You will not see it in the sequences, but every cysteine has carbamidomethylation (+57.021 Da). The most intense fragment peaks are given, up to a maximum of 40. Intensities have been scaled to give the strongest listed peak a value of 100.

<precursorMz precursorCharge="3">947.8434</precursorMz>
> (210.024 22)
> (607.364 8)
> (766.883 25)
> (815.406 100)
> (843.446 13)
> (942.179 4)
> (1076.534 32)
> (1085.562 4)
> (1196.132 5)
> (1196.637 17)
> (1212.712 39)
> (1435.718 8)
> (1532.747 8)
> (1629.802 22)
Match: VTIHGVGLHGLKPPPGPLYVGNSGTSMR
Match confidence: 0.30
Also possible: VTIHGVGLHGLKPPPGPIYVGNSGTSMR [0.30]
Fragment ions under the best match:
> (210.024 22) [?]
> (607.364 8) [b6]
> (766.883 25) [y15++]
> (815.406 100) [y16++]
> (843.446 13) [y25+++]
> (942.179 4) [parent-NH3+++]
> (1076.534 32) [?]
> (1085.562 4) [?]
> (1196.132 5) [y24++]
> (1196.637 17) [?]
> (1212.712 39) [b12]
> (1435.718 8) [y14]
> (1532.747 8) [y15]
> (1629.802 22) [y16]

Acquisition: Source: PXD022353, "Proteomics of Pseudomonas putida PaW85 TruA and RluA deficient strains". The sample analysed here came from Pseudomonas putida KT2440. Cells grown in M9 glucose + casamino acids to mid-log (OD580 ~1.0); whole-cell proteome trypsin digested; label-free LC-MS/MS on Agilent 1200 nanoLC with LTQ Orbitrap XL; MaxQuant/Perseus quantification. The sample: strain: PaW85 (KT2440 isogenic); material: whole cells; genotype: truA deletion; medium: M9 glucose + casamino acids; time: mid-log phase. enzyme=trypsin. What were the spectra measured on? LTQ Orbitrap XL.